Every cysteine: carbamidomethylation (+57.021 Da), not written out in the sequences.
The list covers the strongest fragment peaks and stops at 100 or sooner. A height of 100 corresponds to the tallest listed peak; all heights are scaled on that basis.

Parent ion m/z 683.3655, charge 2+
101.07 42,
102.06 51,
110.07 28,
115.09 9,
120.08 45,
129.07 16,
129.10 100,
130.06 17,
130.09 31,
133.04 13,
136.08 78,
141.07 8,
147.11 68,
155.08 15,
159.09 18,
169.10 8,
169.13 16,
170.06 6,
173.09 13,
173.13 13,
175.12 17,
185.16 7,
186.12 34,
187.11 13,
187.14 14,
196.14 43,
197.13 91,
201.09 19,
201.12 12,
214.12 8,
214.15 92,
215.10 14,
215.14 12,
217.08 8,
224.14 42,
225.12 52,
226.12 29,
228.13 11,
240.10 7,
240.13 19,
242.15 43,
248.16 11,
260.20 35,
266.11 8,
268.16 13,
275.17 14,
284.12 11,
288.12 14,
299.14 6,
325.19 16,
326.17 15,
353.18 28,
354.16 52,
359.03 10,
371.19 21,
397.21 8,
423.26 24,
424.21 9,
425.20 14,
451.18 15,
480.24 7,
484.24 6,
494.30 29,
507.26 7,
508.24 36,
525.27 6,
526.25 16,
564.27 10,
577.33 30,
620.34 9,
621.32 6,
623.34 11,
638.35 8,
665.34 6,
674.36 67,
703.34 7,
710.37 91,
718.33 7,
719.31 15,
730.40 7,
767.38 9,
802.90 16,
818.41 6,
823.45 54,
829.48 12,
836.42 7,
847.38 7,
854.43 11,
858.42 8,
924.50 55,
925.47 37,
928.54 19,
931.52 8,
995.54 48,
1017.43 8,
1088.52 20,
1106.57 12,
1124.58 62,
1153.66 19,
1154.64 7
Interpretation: QLEATISEAYIK 99%
Modifications: none; Molecular formula: C61H100N14O21; Error: -1.7 ppm; Share of listed intensity explained: 65%; Bonds covered: 10 of 11; Protein: Adenylate kinase 9 (AK9, Q5TCS8); Observed mass: 1364.716 Da; Order not fixed by the main ion series: Q1-L2
Peak assignments: 147.11 y1, 260.20 y2, 423.26 y3, 494.30 y4, 623.34 y5, 710.37 y6, 823.45 y7, 924.50 y8, 995.54 y9, 1124.58 y10, 242.15 b2, 371.19 b3, 129.10 y1-H2O, 130.09 y1-NH3, 1106.57 y10-H2O, 224.14 b2-H2O, 225.12 b2-NH3, 353.18 b3-H2O, 354.16 b3-NH3, 424.21 b4-H2O, 425.20 b4-NH3, 525.27 b5-H2O, 526.25 b5-NH3, 638.35 b6-H2O, 854.43 b8-H2O, 1088.52 b10-H2O, 101.07 a1, 214.15 a2, 674.36 precursor-H2O^2, 155.08 int(AT-H2O), 173.09 int(AT), 173.13 int(IS-CO), 187.14 int(TI-CO), 197.13 int(TI-H2O), 201.09 int(EA), 201.12 int(IS), 215.14 int(TI), 217.08 int(SE), 288.12 int(SEA), 451.18 int(SEAY), 102.06 immonium E, 136.08 immonium Y

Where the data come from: The biological material was derived from Homo sapiens. The sample: material: ejaculated spermatozoa. Proteins were proteolysed with trypsin. Fragmentation was carried out by HCD.